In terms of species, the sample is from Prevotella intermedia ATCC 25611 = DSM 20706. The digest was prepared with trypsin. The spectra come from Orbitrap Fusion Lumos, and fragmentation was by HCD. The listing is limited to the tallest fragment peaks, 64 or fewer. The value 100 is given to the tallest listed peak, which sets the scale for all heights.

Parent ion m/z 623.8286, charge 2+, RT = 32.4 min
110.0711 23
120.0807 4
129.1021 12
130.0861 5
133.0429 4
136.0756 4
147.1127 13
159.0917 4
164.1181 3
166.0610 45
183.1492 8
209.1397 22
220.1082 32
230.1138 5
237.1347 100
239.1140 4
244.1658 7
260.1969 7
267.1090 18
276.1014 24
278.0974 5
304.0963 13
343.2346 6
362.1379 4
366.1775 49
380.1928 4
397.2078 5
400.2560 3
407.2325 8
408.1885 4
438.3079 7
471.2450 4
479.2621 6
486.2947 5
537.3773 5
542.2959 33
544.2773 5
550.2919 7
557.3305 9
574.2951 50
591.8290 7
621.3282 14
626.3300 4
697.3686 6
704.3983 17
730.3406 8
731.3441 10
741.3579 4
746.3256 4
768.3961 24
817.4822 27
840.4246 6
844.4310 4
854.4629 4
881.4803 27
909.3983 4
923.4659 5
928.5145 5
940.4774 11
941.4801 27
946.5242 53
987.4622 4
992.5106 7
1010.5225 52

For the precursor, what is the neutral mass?
1245.643 Da, obtained as 2 × (m/z − 1.00728).

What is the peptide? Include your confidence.
VHELFAE(me)M(ox)LK, 90%

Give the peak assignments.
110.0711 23 immonium H
120.0807 4 immonium F
129.1021 12 y1-H2O
130.0861 5 y1-NH3
133.0429 4 unknown
136.0756 4 unknown
147.1127 13 y1
159.0917 4 unknown
164.1181 3 unknown
166.0610 45 unknown
183.1492 8 unknown
209.1397 22 a2
220.1082 32 unknown
230.1138 5 unknown
237.1347 100 b2
239.1140 4 int HE-CO
244.1658 7 unknown
260.1969 7 y2
267.1090 18 int HE
276.1014 24 unknown
278.0974 5 unknown
304.0963 13 unknown
343.2346 6 y3-CH4SO
362.1379 4 int AE(me)M(ox)
366.1775 49 b3
380.1928 4 int HEL
397.2078 5 unknown
400.2560 3 unknown
407.2325 8 y3
408.1885 4 unknown
438.3079 7 unknown
471.2450 4 unknown
479.2621 6 b4
486.2947 5 y4-CH4SO
537.3773 5 unknown
542.2959 33 y9-CH4SO++
544.2773 5 unknown
550.2919 7 y4
557.3305 9 y5-CH4SO
574.2951 50 y9++
591.8290 7 prec-CH4SO++
621.3282 14 y5
626.3300 4 b5
697.3686 6 b6
704.3983 17 y6-CH4SO
730.3406 8 unknown
731.3441 10 unknown
741.3579 4 unknown
746.3256 4 unknown
768.3961 24 y6
817.4822 27 y7-CH4SO
840.4246 6 b7
844.4310 4 unknown
854.4629 4 unknown
881.4803 27 y7
909.3983 4 unknown
923.4659 5 b8-CH4SO
928.5145 5 unknown
940.4774 11 unknown
941.4801 27 unknown
946.5242 53 y8-CH4SO
987.4622 4 b8
992.5106 7 y8-H2O
1010.5225 52 y8

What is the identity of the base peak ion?
For m/z 237.1347, the assignment is b2: the first 2 residues (VH), charge 1+.